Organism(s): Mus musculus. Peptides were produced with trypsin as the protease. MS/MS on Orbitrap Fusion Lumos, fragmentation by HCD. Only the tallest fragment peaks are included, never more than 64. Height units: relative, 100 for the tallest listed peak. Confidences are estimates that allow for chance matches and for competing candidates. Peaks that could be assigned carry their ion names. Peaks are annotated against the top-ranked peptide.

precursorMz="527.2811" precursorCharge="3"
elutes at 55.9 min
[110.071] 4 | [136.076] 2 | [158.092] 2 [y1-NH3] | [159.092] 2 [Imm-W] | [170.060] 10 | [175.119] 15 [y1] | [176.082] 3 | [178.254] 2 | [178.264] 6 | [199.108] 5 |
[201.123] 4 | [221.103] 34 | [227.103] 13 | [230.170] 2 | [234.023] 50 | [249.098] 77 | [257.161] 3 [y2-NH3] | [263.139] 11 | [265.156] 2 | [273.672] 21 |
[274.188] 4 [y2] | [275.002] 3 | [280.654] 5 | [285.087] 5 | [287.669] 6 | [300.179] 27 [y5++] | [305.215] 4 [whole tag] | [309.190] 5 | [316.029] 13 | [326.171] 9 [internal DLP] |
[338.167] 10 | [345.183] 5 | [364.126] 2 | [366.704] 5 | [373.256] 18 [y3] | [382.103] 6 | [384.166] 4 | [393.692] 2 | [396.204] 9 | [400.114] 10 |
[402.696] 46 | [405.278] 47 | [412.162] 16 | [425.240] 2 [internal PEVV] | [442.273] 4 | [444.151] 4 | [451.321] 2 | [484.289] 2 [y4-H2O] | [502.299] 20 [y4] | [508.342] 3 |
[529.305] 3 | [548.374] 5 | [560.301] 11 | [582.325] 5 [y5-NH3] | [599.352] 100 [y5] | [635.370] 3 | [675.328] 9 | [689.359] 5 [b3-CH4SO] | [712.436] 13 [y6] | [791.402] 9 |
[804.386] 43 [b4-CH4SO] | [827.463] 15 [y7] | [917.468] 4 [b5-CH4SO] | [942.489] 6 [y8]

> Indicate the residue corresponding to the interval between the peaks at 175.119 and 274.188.
Here the gap is 99.069, a match for valine (V) with its residue mass of 99.068.

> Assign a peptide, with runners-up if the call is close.
[TMTpro]-M[Oxidation]WDDLPEVVR
Confidence: 90%